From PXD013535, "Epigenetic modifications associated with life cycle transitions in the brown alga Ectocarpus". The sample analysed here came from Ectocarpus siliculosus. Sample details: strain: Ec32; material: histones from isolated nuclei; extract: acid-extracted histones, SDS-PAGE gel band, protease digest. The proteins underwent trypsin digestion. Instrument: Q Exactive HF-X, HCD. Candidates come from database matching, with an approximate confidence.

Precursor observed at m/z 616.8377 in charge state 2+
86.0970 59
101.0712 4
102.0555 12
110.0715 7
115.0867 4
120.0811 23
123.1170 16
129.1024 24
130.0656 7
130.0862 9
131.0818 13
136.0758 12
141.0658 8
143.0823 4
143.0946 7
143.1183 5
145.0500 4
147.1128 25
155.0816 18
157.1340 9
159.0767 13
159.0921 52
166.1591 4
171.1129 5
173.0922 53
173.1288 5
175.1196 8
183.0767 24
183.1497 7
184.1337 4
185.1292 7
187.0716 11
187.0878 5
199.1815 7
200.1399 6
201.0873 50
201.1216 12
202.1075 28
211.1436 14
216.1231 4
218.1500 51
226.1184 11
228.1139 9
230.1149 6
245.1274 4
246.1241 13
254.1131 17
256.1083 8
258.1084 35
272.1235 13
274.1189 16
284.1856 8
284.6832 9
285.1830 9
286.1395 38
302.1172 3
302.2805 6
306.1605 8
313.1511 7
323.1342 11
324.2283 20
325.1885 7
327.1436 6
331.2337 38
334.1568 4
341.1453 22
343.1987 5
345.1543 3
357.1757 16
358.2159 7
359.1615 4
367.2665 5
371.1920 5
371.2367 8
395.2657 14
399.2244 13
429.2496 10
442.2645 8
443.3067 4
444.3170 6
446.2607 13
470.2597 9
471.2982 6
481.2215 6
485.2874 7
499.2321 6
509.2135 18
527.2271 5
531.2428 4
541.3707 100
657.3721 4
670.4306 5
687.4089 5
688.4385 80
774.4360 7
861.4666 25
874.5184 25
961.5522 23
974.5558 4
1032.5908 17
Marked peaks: y1 147.1128 | y2 218.1500 | y3 331.2337 | y4 444.3170 | y5 541.3707 | y6 688.4385 | y7 874.5184 | y8 961.5522 | y9 1032.5908 | b2 201.0873 | b3 272.1235 | y1-18 129.1024 | y1-17 130.0862 | y2-18 200.1399 | y2-17 201.1216 | y7-17^2+ 429.2496 | b2-18 183.0767 | b3-18 254.1131 | b4-18 341.1453 | b5-18 527.2271 | a1 102.0555 | a2 173.0922 | AA-28 internal 115.0867 | AS-28 internal 131.0818 | AS-18 internal 141.0658 | AA internal 143.0823 | LA-28 internal 157.1340 | AS internal 159.0767 | PL-28 internal 183.1497 | LA internal 185.1292 | PL internal 211.1436 | AAS internal 230.1149 | FP internal 245.1274 | SW-28 internal 246.1241 | SW-18 internal 256.1083 | SW internal 274.1189 | WF-28 internal 306.1605 | PLL internal 324.2283 | ASW-18 internal 327.1436 | WF internal 334.1568 | ASW internal 345.1543 | PLLA internal 395.2657 | FPLL internal 471.2982 | immonium L/I 86.0970 | immonium F 120.0811 | immonium W 159.0921
Suggested sequence: EAASWFPLLAK - 0.99
Modifications: none
Elemental formula: C60H89N13O15
Precursor error: +0.6 ppm
Intensity explained: 65%
Bond coverage: 9 of 10
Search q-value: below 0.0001
From protein: Uncharacterized protein (Esi_0104_0077, D7FH27)
Location: 129-139
Protein's organism: Ectocarpus siliculosus
Precursor neutral mass: 1231.661 Da
Order not fixed by the main ion series: E1-A2